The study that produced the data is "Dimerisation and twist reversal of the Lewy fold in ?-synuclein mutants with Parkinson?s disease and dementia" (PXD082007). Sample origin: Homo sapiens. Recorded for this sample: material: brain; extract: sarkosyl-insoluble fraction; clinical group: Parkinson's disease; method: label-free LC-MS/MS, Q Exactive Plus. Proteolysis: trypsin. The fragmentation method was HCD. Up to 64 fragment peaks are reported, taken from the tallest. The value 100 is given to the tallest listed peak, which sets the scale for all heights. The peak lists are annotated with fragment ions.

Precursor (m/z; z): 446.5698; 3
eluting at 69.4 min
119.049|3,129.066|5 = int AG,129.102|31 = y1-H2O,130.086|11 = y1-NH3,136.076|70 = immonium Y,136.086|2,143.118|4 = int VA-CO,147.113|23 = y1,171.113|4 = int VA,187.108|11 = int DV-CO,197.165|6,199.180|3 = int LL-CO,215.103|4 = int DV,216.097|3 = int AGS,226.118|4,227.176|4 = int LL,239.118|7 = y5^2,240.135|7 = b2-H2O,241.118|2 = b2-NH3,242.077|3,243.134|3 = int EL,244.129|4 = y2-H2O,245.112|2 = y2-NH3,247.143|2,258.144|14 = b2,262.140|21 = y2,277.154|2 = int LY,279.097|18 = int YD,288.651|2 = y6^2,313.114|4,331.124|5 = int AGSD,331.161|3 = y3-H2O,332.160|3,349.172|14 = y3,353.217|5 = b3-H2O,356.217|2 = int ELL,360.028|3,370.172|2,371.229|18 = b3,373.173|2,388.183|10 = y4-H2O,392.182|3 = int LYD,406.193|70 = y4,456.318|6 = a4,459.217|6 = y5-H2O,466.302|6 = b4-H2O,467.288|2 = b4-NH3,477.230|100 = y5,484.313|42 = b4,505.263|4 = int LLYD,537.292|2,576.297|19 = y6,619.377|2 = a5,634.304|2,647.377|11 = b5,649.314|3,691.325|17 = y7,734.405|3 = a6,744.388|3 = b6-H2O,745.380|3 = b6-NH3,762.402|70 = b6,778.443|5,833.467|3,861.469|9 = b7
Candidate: KELLYDVAGSDK
ID confidence: almost certain, 99%
PTMs: none | Chemical formula: C59H96N14O21 | Mass error: +0.1 ppm | Cleavages seen: 10 of 11 | From protein: Phospholipase A and acyltransferase 3 (PLAAT3, P53816) | Species: Homo sapiens | Measured neutral mass: 1336.688 Da | Stretches of unproven order: K1-E2